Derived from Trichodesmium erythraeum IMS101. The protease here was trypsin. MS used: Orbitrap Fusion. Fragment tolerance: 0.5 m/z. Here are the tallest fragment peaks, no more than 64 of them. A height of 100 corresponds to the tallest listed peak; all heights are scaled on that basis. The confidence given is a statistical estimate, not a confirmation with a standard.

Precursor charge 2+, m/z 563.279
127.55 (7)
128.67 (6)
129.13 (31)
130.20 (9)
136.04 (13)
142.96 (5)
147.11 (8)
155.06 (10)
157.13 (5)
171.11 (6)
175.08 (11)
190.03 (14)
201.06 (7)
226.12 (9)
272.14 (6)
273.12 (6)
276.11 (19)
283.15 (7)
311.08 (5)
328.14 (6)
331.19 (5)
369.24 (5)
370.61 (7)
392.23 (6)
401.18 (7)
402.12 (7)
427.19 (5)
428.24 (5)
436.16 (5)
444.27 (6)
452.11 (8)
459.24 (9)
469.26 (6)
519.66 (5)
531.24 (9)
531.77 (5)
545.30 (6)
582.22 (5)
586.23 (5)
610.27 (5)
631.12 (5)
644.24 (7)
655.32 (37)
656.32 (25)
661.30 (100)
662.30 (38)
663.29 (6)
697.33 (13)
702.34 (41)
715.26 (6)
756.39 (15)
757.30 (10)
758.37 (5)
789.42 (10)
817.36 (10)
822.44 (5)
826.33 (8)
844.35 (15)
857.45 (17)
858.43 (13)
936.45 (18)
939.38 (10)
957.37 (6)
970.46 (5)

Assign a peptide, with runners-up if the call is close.
#1 [+42.0106]-M[+15.9949]FKPQFNR (0.99)

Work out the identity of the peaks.
y1 at 175.08, y3 at 436.16, y5 at 661.30, y5++ at 331.19, y6 at 789.42, y7 at 936.45, b1 at 190.03, y1-H2O at 157.13, y2-NH3 at 272.14, y5-NH3 at 644.24, b4-NH3 at 545.30, y5 13C at 662.30

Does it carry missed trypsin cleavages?
It has none.

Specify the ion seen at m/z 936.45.
The m/z 936.45 peak is y7, meaning the last 7 residues (FKPQFNR), charge 1+.

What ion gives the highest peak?
m/z 661.30 is due to y5, that is, the last 5 residues (PQFNR), charge 1+.

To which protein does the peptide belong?
Capsular polysaccharide biosynthesis protein-like (Tery_3098, Q10ZU1), residues 1 to 8.